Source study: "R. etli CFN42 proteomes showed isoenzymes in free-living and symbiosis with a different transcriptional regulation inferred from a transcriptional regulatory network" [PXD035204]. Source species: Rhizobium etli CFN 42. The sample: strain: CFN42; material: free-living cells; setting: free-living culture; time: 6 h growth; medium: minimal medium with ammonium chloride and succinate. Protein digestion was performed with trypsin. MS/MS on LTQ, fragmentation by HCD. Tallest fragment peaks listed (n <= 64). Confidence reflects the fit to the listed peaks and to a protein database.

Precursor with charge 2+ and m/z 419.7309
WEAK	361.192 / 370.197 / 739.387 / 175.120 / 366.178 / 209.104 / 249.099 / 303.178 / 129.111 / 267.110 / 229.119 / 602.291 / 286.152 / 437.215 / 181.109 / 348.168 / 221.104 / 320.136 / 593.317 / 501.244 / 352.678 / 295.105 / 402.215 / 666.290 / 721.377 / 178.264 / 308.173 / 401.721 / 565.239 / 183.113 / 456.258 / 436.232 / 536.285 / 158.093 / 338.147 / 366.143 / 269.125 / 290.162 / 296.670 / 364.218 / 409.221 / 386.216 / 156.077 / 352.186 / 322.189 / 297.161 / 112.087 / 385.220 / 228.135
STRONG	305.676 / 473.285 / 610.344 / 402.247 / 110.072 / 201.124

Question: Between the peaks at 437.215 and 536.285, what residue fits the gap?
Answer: A gap of 99.070 fits valine (V), residue mass 99.068.

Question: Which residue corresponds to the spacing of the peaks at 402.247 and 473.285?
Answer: The difference is 71.038, which corresponds to alanine (A), residue mass 71.037.

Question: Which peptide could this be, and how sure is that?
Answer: VEHAVQR
Confidence: 0.99

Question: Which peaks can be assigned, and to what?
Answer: 305.676 -> y5++; 473.285 -> y4; 610.344 -> y5; 402.247 -> y3; 110.072 -> H immonium; 201.124 -> a2; 361.192 -> y6-H2O++; 370.197 -> y6++; 739.387 -> y6; 175.120 -> y1; 366.178 -> b3; 209.104 -> internal HA; 249.099 -> internal EH-H2O; 303.178 -> y2; 267.110 -> internal EH; 229.119 -> b2; 286.152 -> y2-NH3; 437.215 -> b4; 181.109 -> internal HA-CO; 348.168 -> b3-H2O; 320.136 -> internal EHA-H2O; 593.317 -> y5-NH3; 721.377 -> y6-H2O; 308.173 -> internal HAV; 456.258 -> y4-NH3; 436.232 -> internal HAVQ; 536.285 -> b5; 158.093 -> y1-NH3; 338.147 -> internal EHA; 409.221 -> a4; 297.161 -> y5-NH3++; 112.087 -> R-NH3 immonium; 385.220 -> y3-NH3; 228.135 -> internal VQ

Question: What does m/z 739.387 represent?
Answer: Peak at m/z 739.387, assigned y6: the last 6 residues (EHAVQR), charge 1+.

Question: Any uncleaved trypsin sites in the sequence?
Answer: No, none.

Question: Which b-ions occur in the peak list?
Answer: b2, b3, b4 and b5.